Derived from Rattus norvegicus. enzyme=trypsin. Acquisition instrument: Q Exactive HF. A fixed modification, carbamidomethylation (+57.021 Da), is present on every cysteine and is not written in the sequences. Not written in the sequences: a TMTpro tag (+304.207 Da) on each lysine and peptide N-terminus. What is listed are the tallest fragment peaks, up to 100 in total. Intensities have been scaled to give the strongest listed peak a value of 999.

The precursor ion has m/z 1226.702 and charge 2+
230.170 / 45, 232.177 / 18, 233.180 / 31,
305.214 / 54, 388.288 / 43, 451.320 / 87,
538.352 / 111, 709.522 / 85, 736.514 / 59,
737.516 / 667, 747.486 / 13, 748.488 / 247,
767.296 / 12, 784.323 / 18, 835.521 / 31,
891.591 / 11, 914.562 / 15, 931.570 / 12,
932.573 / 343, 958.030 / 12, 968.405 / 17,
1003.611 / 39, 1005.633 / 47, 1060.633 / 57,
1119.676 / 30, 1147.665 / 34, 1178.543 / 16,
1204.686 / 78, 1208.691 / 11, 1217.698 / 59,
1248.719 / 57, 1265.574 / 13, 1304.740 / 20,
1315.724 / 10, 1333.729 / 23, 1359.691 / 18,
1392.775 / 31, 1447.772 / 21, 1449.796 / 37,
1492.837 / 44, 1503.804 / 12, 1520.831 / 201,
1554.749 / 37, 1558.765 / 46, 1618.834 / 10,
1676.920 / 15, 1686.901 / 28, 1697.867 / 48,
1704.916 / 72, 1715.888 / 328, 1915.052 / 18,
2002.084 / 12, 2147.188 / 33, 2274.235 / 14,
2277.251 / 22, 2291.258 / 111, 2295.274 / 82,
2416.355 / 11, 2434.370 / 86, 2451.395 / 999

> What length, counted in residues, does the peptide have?
Length: 16 residues.

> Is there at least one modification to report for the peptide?
None to report.

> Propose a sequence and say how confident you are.
KPGNNEGSGAPSPLSK
Chance of being right: 0.99

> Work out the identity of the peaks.
451.320 (y1) | 538.352 (y2) | 748.488 (y4) | 835.521 (y5) | 932.573 (y6) | 1003.611 (y7) | 1060.633 (y8) | 1147.665 (y9) | 1204.686 (y10) | 1333.729 (y11) | 1447.772 (y12) | 1618.834 (y14) | 1715.888 (y15) | 737.516 (b1) | 891.591 (b3) | 1005.633 (b4) | 1119.676 (b5) | 1248.719 (b6) | 1392.775 (b8) | 1449.796 (b9) | 1520.831 (b10) | 1704.916 (b12) | 1915.052 (b14) | 958.030 (b14^2+) | 2002.084 (b15) | 914.562 (y6-H2O) | 1315.724 (y11-H2O) | 1697.867 (y15-H2O) | 1503.804 (b10-NH3) | 1686.901 (b12-H2O) | 709.522 (a1) | 1492.837 (a10) | 1676.920 (a12) | 1217.698 (p-H2O^2+) | 305.214 (intact tag)